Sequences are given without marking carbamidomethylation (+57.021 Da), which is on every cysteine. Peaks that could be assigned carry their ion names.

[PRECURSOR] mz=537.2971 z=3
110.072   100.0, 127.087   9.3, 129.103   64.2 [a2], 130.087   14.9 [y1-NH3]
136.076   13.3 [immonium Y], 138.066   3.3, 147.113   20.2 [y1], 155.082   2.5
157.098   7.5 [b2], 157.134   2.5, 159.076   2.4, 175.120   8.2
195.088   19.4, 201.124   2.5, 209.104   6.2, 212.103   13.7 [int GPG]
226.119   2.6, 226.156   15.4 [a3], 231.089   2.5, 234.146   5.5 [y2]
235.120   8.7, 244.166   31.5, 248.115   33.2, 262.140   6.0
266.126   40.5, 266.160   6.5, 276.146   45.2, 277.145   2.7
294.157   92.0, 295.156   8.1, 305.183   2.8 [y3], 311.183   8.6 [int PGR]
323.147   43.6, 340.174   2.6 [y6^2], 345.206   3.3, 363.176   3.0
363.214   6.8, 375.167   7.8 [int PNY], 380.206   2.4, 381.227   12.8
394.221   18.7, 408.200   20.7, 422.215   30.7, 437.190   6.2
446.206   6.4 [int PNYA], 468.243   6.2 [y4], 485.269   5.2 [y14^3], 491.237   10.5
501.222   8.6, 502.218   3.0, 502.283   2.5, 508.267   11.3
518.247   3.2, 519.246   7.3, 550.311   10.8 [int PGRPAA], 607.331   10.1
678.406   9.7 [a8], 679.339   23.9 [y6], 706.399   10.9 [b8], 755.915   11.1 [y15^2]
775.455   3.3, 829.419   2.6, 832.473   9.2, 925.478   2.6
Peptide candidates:
1. VGPGRPAAPKPNYASK (prob. 0.99)
Mods: none
Calculated mass: 1608.8736 Da
Precursor mass error: -2.6 ppm
Backbone bonds with an ion: 8 of 15
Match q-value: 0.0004
Source protein: DUF500 and SH3 domain-containing protein (NCU03888, Q7RZD9)
Organism: Neurospora crassa
Observed mass: 1608.869 Da

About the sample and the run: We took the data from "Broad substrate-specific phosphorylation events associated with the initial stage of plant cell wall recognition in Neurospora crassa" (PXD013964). Species sampled: Neurospora crassa. The digesting enzyme was trypsin. These spectra were measured on Q Exactive.